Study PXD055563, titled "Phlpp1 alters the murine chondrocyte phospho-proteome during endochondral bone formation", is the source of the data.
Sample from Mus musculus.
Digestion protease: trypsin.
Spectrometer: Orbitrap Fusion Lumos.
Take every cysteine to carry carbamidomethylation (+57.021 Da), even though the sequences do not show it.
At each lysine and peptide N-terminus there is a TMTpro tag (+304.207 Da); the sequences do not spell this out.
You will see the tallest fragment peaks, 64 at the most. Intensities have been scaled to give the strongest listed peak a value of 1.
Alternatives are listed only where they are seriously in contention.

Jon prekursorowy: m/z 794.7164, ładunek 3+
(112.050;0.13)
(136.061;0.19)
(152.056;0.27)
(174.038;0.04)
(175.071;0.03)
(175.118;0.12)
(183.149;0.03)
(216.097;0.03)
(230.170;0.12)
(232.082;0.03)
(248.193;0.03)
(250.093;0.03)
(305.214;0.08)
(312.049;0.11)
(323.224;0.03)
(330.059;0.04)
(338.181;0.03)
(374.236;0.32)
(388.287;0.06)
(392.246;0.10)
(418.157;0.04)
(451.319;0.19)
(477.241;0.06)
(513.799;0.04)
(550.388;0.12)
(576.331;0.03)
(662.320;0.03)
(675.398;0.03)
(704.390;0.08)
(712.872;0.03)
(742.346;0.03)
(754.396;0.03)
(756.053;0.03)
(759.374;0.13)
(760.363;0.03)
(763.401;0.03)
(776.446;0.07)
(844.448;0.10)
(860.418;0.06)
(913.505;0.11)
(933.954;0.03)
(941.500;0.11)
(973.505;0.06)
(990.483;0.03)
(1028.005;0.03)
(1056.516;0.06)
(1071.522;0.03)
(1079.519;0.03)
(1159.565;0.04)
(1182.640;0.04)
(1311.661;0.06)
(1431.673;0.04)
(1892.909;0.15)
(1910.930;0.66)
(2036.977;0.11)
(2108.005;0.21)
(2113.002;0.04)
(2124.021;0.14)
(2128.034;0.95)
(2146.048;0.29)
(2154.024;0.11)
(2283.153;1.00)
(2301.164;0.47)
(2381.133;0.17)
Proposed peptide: S(+79.97)PPREGSQGELTPANSQSR
Est. probability: 55%
Other candidates: SPPREGS(+79.97)QGELTPANSQSR (confidence 45%)
The peaks do not settle the modification site.
From protein: COP9 signalosome complex subunit 1 (Gps1, Q99LD4)
Taxon: Mus musculus
Ions assigned (first sequence):
  175.118 y1
  305.214 tag ion
  477.241 y4
  662.320 y6
  712.872 b11-H3PO4^2
  742.346 y7-NH3
  759.374 y7
  763.401 b12-H3PO4^2
  860.418 y8
  973.505 y9
  1159.565 y11
  1311.661 b10-H3PO4
  1431.673 y14
  1892.909 y18-H2O
  1910.930 y18